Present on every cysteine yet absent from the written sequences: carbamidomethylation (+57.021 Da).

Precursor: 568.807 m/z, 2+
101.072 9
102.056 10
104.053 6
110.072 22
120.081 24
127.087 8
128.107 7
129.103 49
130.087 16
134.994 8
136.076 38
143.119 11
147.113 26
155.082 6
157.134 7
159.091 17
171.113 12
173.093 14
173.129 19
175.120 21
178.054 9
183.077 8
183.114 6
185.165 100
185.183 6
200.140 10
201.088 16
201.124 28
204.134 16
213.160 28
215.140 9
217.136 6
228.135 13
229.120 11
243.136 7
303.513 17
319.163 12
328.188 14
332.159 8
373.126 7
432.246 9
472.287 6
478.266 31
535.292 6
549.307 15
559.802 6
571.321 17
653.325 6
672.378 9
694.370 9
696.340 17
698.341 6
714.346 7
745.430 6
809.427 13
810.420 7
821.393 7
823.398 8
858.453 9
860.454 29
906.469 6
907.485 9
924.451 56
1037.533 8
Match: VIDLM(+15.99)APYAK
Chance of being right: 0.99
Elemental formula: C52H85N11O15S | Calculated mass: 1135.5947 Da | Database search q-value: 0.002 | Protein match: ATP synthase subunit beta (atpD, A0ABT6TWT1) | Protein positions: 136-145 | Measured neutral mass: 1135.599 Da | Residues the ladder does not order: P7-A9
Fragment assignments:
* 104.053 = Imm-M
* 129.103 = y1-H2O
* 130.087 = y1-NH3
* 136.076 = Imm-Y
* 147.113 = y1
* 185.165 = a2
* 200.140 = y2-H2O
* 201.124 = y2-NH3
* 213.160 = b2
* 229.120 = internal ID
* 328.188 = b3
* 332.159 = internal APY
* 478.266 = y4
* 549.307 = y5
* 559.802 = precursor-H2O++
* 696.340 = y6
* 745.430 = y7-CH4SO
* 809.427 = y7
* 860.454 = y8-CH4SO
* 924.451 = y8
* 1037.533 = y9

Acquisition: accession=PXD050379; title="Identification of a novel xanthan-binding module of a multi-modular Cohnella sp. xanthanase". The sample was sourced from Cohnella sp. Sample details: strain: 56 VKM B-36720; genome: JAZDQE000000000; material: culture supernatant (secretome); extract: in-gel tryptic digest. Proteins were digested with trypsin. Instrument used: Q Exactive HF. Fragmentation used: HCD.